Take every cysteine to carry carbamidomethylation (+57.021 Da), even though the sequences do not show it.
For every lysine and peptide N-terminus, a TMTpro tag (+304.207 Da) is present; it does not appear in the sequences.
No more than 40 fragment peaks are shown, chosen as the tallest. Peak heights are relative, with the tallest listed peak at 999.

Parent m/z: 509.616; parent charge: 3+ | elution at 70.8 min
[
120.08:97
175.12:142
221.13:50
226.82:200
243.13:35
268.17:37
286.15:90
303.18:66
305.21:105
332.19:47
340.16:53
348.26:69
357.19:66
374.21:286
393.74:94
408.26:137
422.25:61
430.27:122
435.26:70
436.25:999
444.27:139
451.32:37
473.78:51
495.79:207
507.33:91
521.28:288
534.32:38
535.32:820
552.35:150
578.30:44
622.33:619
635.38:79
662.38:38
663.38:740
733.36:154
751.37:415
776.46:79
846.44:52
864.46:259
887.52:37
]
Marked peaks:
y1 175.12
y2 303.18
y3 374.21
y4 521.28
y5 622.33
y6 751.37
y7 864.46
b1 436.25
b2 535.32
b3 663.38
b4 776.46
y2-NH3 286.15
y3-NH3 357.19
y6-H2O 733.36
y7-H2O 846.44
a1 408.26
a2 507.33
a3 635.38
internal LE 243.13
immonium F 120.08
whole tag 305.21
Candidate: MVQLETFAQR [almost certain]
PTMs: only the fixed ones; Molecular formula: C61[13C]7H112N16[15N]2O19S; Cleavages seen: 9 of 9; Measured neutral mass: 1525.826 Da; Order not shown by the fragments: none

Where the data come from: Proteolysis was carried out with trypsin. The data come from Orbitrap Fusion Lumos.